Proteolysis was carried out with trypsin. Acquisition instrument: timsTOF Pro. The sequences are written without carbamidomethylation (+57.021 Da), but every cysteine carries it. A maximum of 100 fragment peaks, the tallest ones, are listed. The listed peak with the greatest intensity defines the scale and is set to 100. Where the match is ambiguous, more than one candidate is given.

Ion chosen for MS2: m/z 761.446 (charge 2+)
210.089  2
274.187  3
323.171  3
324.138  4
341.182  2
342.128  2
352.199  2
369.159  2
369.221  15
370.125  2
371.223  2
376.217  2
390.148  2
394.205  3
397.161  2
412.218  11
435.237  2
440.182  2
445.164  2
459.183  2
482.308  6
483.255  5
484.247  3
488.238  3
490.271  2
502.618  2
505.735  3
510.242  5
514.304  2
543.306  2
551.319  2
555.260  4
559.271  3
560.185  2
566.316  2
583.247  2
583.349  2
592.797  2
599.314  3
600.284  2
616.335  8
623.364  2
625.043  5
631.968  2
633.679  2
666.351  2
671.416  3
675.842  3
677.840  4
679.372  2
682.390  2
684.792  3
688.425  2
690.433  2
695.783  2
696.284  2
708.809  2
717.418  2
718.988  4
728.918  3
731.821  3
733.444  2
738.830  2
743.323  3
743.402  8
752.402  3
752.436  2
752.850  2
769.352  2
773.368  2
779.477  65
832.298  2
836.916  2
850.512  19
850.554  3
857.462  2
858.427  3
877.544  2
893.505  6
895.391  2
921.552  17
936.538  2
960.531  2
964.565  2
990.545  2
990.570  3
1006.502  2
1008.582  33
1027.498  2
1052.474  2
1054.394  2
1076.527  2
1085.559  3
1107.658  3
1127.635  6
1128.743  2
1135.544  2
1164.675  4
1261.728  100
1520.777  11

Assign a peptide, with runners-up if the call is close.
FLPGVSAAPVTLPPR
Confidence: 0.99

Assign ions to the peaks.
y3 (369.221); y4 (482.308); y5 (583.349); y7 (779.477); y8 (850.512); y9 (921.552); y10 (1008.582); y11 (1107.658); y12 (1164.675); y13 (1261.728); b5 (514.304); b8 (743.402); y3-NH3 (352.199); y10-H2O (990.570); precursor-H2O++ (752.436); internal PGVS (341.182); internal PGVSA (412.218); internal PGVSAA (483.255)

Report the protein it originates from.
Vitellogenin 3, phosvitinless isoform X1 (vtg3, A0A1S3T3I9, Salmo salar), residues 501 to 515 (other genes whose proteins hold it: 1).

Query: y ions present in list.
y3, y4, y5, y7, y8, y9, y10, y11, y12 and y13.

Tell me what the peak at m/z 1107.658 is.
Assignment for m/z 1107.658: y11, i.e. the last 11 residues (VSAAPVTLPPR), charge 1+.